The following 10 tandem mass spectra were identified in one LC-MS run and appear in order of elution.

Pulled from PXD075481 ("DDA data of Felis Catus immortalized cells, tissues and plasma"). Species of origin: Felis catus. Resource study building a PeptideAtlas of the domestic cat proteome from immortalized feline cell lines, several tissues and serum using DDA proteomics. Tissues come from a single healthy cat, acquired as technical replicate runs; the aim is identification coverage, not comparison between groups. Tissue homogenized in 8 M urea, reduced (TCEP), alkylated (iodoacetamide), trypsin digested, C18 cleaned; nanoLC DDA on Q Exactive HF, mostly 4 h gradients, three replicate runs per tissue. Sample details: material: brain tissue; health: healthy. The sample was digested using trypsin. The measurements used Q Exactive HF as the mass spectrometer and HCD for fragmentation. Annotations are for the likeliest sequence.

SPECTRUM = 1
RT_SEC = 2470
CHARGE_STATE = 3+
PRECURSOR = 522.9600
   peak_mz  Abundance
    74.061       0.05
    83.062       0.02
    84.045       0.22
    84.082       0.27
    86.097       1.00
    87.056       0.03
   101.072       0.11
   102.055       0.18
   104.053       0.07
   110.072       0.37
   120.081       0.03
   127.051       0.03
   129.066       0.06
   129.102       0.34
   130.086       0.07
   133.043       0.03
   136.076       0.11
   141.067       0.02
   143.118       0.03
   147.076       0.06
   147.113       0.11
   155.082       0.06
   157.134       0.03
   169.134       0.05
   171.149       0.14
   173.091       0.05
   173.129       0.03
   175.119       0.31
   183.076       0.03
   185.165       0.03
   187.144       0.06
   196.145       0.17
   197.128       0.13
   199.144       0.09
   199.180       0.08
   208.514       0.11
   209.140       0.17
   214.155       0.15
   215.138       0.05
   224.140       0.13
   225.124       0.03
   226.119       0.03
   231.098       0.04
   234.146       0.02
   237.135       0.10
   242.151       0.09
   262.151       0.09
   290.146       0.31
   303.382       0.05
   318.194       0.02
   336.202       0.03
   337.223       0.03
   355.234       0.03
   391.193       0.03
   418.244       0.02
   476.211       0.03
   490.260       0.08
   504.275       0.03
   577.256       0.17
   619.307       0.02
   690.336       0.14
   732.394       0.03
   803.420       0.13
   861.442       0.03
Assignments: y1 at 175.119 | y2 at 262.151 | y3 at 391.193 | y4 at 490.260 | y6 at 732.394 | y7 at 861.442 | b2 at 237.135 | b3 at 336.202 | b8 2+ at 418.244 | b3-H2O at 318.194 | a2 at 209.140 | imm E-H2O at 84.045 | imm K-NH3 at 84.082 | imm L/I at 86.097 | imm N at 87.056 | imm E at 102.055 | imm H at 110.072
Proposed sequence: HVVLGSIENKVESR
Estimated confidence: firm, 99%
Lower-ranked matches: none
Probably mixed in: QLLLTADDR, 2+, precursor 522.79. Ions: b2 at 242.151 | y2 at 290.146 | b3 at 355.234 | y4 at 476.211 | y5 at 577.256 | y7 at 803.420

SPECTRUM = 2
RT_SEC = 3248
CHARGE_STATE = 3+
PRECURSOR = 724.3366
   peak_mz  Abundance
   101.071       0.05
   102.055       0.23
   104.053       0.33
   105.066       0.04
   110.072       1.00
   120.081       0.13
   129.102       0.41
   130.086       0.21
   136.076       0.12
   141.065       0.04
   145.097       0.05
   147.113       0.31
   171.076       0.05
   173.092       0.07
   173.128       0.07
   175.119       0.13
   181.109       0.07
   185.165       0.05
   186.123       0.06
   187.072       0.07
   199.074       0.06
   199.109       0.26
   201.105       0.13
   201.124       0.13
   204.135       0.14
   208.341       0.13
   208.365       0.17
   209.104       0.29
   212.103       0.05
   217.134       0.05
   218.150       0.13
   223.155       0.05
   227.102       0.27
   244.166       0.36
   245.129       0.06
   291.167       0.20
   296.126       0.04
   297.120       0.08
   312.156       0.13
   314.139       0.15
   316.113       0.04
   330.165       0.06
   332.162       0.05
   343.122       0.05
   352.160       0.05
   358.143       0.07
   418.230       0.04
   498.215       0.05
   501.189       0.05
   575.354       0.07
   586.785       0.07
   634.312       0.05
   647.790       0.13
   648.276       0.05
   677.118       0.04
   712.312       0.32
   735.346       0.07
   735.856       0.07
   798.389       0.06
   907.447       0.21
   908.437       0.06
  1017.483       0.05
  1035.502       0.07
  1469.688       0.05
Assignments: y1 at 147.113 | y2 at 244.166 | y4 at 418.230 | y9 at 907.447 | y10 at 1035.502 | y11 2+ at 586.785 | y14 at 1469.688 | y14 2+ at 735.346 | b3 at 358.143 | y1-H2O at 129.102 | y1-NH3 at 130.086 | y10-H2O at 1017.483 | a2 at 201.105 | imm Q at 101.071 | imm E at 102.055 | imm M at 104.053 | imm H at 110.072 | imm F at 120.081
Proposed sequence: MPESGSLPEAHQFGEGVSSPK
Estimated confidence: good, 90%
Lower-ranked matches: none

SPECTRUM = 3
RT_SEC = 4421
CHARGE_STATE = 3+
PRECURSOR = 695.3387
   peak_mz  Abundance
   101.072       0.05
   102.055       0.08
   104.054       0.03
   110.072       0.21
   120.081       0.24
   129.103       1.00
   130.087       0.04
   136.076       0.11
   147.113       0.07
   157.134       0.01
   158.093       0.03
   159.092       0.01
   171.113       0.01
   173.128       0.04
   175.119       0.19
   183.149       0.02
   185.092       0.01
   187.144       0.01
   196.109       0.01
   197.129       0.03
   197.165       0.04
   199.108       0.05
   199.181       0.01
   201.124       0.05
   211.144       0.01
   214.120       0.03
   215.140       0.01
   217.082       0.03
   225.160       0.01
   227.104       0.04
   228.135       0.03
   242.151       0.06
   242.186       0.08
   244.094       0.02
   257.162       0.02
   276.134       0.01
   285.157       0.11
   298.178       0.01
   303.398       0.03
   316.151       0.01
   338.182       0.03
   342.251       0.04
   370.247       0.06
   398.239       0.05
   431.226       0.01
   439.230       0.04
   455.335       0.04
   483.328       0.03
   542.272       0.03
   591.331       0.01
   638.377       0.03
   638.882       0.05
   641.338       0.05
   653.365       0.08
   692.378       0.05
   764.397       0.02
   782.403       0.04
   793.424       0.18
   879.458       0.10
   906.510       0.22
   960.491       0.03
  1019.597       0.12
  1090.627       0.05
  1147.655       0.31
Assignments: y1 at 175.119 | y3 at 439.230 | y5 at 653.365 | y6 at 782.403 | y7 at 879.458 | b2 at 201.124 | b3 at 338.182 | b5 at 542.272 | b6 at 641.338 | y1-NH3 at 158.093 | y6-H2O at 764.397 | y7-H2O 2+ at 431.226 | a2 at 173.128 | imm E at 102.055 | imm H at 110.072 | imm F at 120.081 | imm Y at 136.076
Proposed sequence: ISHGFVFSSENPETITYR
Estimated confidence: firm, 99%
Lower-ranked matches: none
Probably mixed in: LKGAILTTMLATR, 2+, precursor 694.92. Ions: b2 at 242.186 | b4 at 370.247 | b5 at 483.328 | y5 at 591.331 | y6 at 692.378 | y7 at 793.424 | y8 at 906.510 | y9 at 1019.597 | y10 at 1090.627 | y11 at 1147.655

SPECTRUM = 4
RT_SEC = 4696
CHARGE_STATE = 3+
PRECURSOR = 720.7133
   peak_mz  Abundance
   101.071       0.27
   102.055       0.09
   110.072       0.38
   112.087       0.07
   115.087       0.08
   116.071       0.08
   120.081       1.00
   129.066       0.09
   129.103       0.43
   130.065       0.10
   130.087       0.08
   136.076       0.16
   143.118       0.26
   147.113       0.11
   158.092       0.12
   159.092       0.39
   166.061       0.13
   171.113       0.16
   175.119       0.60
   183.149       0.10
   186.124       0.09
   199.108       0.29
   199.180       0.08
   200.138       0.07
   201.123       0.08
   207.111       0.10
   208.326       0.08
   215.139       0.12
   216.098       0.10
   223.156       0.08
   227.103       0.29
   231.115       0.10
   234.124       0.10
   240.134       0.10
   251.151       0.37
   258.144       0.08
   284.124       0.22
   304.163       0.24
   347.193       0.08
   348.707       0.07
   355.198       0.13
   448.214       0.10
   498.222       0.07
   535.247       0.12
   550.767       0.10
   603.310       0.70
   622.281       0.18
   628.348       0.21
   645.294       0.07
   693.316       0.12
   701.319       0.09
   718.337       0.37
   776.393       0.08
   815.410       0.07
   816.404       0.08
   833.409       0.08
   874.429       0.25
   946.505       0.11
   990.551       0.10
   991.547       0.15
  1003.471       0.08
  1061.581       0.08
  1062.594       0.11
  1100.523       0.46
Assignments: y1 at 175.119 | y2 at 304.163 | y5 at 603.310 | b2 at 171.113 | b8 at 833.409 | b9 at 946.505 | y1-NH3 at 158.092 | b8-H2O at 815.410 | b8-NH3 at 816.404 | a2 at 143.118 | a3 at 200.138 | internal PEG at 284.124 | imm E at 102.055 | imm R-NH3 at 112.087 | imm F at 120.081
Proposed sequence: AVGKDNFTLIPEGTNGIEER
Estimated confidence: good, 90%
Lower-ranked matches: none

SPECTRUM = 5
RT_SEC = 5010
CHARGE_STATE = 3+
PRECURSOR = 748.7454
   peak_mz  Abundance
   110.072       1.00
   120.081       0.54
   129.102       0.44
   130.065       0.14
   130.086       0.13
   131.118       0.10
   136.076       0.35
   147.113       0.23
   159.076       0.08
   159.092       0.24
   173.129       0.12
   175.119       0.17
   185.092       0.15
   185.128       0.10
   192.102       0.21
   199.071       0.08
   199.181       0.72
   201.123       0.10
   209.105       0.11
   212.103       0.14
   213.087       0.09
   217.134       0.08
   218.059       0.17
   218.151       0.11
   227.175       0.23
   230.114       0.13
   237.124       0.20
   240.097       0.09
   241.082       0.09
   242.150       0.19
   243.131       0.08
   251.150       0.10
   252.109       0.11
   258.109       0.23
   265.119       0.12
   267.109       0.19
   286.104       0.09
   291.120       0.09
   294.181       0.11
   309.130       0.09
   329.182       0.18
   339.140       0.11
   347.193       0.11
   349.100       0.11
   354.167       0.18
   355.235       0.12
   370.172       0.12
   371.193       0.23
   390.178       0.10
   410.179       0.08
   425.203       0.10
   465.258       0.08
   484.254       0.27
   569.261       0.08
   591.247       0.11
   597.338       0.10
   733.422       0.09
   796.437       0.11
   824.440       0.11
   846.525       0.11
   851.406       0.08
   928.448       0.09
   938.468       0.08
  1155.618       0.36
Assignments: y1 at 147.113 | y2 at 218.151 | y3 at 347.193 | y4 at 484.254 | y5 at 597.338 | y10 at 1155.618 | b2 at 227.175 | b3 at 355.235 | b15 2+ at 824.440 | y1-H2O at 129.102 | y1-NH3 at 130.086 | y2-NH3 at 201.123 | y3-H2O at 329.182 | a2 at 199.181 | internal ALG at 242.150 | internal GNH at 309.130 | internal LQE at 371.193 | imm H at 110.072 | imm F at 120.081
Proposed sequence: ILQEIALGNHPFSQVLHEAK
Estimated confidence: good, 90%
Lower-ranked matches: none

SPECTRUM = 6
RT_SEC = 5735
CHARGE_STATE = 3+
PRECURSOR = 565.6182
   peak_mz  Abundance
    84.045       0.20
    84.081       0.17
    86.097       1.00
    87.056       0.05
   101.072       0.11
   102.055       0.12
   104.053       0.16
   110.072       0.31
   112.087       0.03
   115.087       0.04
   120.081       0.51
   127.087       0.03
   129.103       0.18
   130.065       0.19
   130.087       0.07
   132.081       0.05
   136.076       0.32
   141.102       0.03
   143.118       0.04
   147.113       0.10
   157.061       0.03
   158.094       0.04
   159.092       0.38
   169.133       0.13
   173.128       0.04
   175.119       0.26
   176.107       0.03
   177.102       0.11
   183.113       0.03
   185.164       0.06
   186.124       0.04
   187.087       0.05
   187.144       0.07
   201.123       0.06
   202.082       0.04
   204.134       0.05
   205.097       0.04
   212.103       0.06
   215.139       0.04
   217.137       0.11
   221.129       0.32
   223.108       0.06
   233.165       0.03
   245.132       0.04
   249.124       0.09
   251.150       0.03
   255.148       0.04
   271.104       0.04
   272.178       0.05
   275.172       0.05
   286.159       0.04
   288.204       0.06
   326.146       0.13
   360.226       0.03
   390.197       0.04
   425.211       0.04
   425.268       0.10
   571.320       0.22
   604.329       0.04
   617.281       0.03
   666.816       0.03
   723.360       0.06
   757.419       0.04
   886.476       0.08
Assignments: y1 at 147.113 | y2 at 204.134 | y3 at 275.172 | y4 at 390.197 | y6 at 604.329 | b2 at 201.123 | y1-H2O at 129.103 | y1-NH3 at 130.087 | y2-H2O at 186.124 | y4-NH3 2+ at 187.087 | b2-H2O at 183.113 | a2 at 173.128 | imm Q-NH3 at 84.045 | imm K-NH3 at 84.081 | imm L/I at 86.097 | imm Q at 101.072 | imm M at 104.053 | imm F at 120.081
Proposed sequence: ISDFGQMAAGLTIDAGK
Estimated confidence: good, 90%
Lower-ranked matches: none

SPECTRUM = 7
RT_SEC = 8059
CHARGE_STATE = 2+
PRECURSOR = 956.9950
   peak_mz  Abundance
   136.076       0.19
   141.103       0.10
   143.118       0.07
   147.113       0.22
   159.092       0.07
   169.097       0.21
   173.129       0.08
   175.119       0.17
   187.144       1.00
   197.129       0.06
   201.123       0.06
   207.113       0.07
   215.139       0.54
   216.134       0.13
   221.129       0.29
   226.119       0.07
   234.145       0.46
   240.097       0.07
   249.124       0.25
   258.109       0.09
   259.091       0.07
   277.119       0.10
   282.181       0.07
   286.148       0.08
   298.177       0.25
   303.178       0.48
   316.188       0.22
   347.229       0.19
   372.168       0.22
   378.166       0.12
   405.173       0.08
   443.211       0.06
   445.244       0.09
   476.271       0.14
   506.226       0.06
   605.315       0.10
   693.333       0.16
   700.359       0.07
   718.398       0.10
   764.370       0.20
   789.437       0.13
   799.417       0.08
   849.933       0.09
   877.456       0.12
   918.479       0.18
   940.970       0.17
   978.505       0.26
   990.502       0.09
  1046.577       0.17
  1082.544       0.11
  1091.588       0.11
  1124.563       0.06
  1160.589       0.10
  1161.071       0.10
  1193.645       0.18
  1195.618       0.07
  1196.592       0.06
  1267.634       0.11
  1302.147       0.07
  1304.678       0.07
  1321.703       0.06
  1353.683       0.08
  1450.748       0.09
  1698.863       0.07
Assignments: y1 at 147.113 | y2 at 234.145 | y3 at 347.229 | y4 at 476.271 | y5 at 605.315 | y6 at 718.398 | y7 at 789.437 | y8 at 918.479 | y9 at 1046.577 | y10 at 1193.645 | y11 at 1321.703 | y12 at 1450.748 | y13 2+ at 799.417 | y14 at 1698.863 | y14 2+ at 849.933 | b2 at 215.139 | b3 at 316.188 | b9 at 1124.563 | y2-H2O at 216.134 | y11-NH3 at 1304.678 | b2-H2O at 197.129 | b3-H2O at 298.177 | b4-H2O at 445.244 | a2 at 187.144 | internal LS-CO at 173.129 | internal LS at 201.123 | internal TF-CO at 221.129 | internal EQ-H2O at 240.097 | internal TF at 249.124 | internal EQ at 258.109 | internal EE at 259.091 | internal FE at 277.119 | internal TFE at 378.166 | internal EALE at 443.211 | internal TFEQ at 506.226
Proposed sequence: TITFEQFKEALEELSK
Estimated confidence: firm, 99%
Lower-ranked matches: none

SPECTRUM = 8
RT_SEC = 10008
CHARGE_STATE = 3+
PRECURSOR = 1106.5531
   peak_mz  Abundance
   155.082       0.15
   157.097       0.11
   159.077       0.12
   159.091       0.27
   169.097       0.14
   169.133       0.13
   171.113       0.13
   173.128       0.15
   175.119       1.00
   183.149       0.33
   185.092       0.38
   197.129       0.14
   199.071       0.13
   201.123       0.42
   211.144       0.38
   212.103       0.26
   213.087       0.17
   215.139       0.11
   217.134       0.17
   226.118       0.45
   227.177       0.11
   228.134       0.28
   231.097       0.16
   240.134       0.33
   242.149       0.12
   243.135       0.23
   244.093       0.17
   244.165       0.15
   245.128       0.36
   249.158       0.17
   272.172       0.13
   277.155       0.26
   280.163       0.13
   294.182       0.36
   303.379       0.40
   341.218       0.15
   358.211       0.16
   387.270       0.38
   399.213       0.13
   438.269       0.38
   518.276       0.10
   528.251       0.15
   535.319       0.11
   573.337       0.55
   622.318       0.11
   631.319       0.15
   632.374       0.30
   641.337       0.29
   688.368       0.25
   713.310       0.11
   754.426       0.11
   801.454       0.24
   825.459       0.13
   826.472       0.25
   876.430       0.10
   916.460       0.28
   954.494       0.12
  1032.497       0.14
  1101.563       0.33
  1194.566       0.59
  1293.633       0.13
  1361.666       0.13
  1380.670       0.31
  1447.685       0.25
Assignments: y1 at 175.119 | y3 at 399.213 | y4 at 528.251 | y5 at 641.337 | y6 at 754.426 | y7 at 825.459 | y8 at 954.494 | y9 at 1101.563 | y12 at 1447.685 | b2 at 185.092 | b3-H2O at 280.163 | a2 at 157.097 | internal ADG at 244.093 | internal LPF at 358.211
Proposed sequence: SPLPFLPGTSPSADGPDSFSC(cam)VFEAILESHR
Estimated confidence: good, 90%
Lower-ranked matches: none

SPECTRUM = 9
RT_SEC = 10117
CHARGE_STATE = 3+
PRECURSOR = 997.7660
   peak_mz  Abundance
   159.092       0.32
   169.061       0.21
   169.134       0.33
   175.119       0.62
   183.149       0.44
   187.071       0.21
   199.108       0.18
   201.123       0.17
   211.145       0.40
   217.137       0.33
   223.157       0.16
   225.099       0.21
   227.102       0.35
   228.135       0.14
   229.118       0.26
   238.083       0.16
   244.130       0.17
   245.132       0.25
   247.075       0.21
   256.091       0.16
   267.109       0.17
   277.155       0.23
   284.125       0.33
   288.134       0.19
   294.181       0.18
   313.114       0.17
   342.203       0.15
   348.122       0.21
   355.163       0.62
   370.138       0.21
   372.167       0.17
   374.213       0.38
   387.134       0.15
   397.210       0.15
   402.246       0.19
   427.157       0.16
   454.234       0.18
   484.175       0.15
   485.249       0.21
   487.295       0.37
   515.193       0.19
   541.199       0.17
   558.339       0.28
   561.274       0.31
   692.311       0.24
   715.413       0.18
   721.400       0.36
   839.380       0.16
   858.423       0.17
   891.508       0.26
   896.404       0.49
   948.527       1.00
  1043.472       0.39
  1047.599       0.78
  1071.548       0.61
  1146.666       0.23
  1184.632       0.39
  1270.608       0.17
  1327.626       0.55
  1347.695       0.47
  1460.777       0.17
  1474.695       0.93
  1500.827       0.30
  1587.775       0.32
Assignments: y1 at 175.119 | y5 at 561.274 | y6 at 692.311 | y7 at 839.380 | y8 at 896.404 | y9 at 1043.472 | y12 at 1270.608 | y13 at 1327.626 | y14 at 1474.695 | y15 at 1587.775 | b2 at 187.071 | b2-H2O at 169.061 | b3-H2O at 256.091 | b4-H2O at 313.114 | b5-H2O at 370.138 | b6-H2O at 427.157 | b7-H2O at 484.175 | b8-H2O at 541.199 | internal GGL at 228.135 | internal FSH at 372.167 | internal IFSH at 485.249
Proposed sequence: EGSGGGGGMDDIFSHIFGGGLFGFMGNQSR
Estimated confidence: good, 90%
Lower-ranked matches: none

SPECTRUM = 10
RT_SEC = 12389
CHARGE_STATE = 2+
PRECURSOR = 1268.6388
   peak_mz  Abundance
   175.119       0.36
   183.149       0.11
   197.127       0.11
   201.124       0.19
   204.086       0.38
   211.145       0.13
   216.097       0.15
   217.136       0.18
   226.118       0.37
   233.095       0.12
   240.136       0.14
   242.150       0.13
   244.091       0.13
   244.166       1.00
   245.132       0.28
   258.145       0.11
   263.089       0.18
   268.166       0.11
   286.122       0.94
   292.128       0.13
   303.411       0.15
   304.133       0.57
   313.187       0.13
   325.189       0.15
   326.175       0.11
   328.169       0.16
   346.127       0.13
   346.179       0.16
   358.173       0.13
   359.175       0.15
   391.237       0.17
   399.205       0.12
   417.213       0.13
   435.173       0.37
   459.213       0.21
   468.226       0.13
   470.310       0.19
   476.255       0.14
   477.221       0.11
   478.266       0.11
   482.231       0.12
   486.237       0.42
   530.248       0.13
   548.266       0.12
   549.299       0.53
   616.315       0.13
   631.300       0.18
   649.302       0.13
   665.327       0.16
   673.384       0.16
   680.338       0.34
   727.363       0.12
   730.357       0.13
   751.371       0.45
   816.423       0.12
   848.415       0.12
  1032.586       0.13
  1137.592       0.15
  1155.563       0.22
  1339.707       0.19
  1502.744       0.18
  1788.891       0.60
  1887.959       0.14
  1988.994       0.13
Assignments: y2 at 244.166 | y3 at 391.237 | y4 at 478.266 | y5 at 549.299 | y6 at 680.338 | y7 at 751.371 | y12 at 1339.707 | y13 at 1502.744 | y17 at 1788.891 | y18 at 1887.959 | y19 at 1988.994 | b3 at 304.133 | b4 at 435.173 | b5 at 548.266 | b6 at 649.302 | y10-H2O at 1137.592 | b3-H2O at 286.122 | b5-H2O at 530.248 | b6-H2O at 631.300 | b7-H2O at 730.357 | internal TV at 201.124 | internal GGT at 216.097 | internal ML-CO at 217.136 | internal TM at 233.095 | internal QL at 242.150 | internal ML at 245.132 | internal TVG at 258.145 | internal MM at 263.089 | internal YQ at 292.128 | internal QLA at 313.187 | internal MLT-H2O at 328.169 | internal MLT at 346.179 | internal TMML at 477.221
Proposed sequence: ATMMLTVGGTAYAIYQLAMASFPK
Estimated confidence: firm, 99%
Lower-ranked matches: none